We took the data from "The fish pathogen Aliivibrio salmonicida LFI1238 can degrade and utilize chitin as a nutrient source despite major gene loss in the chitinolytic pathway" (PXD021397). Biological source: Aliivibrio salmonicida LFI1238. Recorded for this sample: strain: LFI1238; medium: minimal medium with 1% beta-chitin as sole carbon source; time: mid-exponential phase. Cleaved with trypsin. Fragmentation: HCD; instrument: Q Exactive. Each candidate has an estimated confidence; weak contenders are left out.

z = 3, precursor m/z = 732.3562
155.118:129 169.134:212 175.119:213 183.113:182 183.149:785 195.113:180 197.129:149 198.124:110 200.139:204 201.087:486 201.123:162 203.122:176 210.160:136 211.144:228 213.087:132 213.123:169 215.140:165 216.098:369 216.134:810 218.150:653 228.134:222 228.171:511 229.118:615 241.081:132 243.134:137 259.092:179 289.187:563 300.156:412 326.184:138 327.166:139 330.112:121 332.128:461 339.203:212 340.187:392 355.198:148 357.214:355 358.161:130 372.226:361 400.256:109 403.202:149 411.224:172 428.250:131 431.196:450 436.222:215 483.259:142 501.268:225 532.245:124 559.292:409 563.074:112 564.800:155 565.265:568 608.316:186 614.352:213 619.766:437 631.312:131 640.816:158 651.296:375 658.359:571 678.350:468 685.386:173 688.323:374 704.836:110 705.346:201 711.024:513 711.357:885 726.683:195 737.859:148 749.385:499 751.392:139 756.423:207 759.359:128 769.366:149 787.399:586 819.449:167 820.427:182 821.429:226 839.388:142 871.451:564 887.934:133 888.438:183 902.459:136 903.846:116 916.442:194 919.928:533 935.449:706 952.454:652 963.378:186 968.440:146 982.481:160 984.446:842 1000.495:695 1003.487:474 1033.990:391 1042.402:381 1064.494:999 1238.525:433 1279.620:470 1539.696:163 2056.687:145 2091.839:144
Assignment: KVEAMVEESKEDAAIEM[Oxidation]AAK (99%)
Modifications: oxidation on M17 | Theoretical neutral mass: 2194.0497 Da | Bonds covered: 17 of 19 | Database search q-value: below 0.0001 | Species: Aliivibrio salmonicida | Observed mass: 2194.047 Da
Ion assignments: 198.124 internal-SK-H2O; 200.139 y2-H2O; 201.087 internal-EA; 201.123 y2-NH3; 210.160 b2-H2O; 211.144 b2-NH3; 215.140 internal-IE-CO; 216.134 internal-SK; 218.150 y2; 228.171 b2; 229.118 internal-VE; 241.081 internal-EE-H2O; 243.134 internal-IE; 259.092 internal-EE; 289.187 y3; 300.156 internal-VEA; 332.128 internal-EAM; 339.203 b3-H2O; 340.187 b3-NH3; 357.214 b3; 358.161 internal-VEE; 372.226 y4-CH4SO; 400.256 a4; 411.224 b4-NH3; 428.250 b4; 431.196 internal-VEAM; 436.222 y4; 501.268 y5-CH4SO; 559.292 b5; 565.265 y5; 614.352 y6-CH4SO; 631.312 y12-H2O++; 658.359 b6; 678.350 y6; 685.386 y7-CH4SO; 688.323 b12++; 704.836 y13++; 711.024 precursor-CH4SO+++; 711.357 precursor-CH4SO+++ isotope; 726.683 precursor-NH3+++; 749.385 y7; 756.423 y8-CH4SO; 759.359 b14++; 787.399 b7; 820.427 y8; 871.451 y9-CH4SO; 887.934 y17-CH4SO++; 888.438 y17-CH4SO++ isotope; 916.442 b8; 919.928 y17++; 935.449 y9; 952.454 y18-CH4SO++; 984.446 y18++; 1000.495 y10-CH4SO; 1033.990 y19++; 1064.494 y10; 1279.620 y12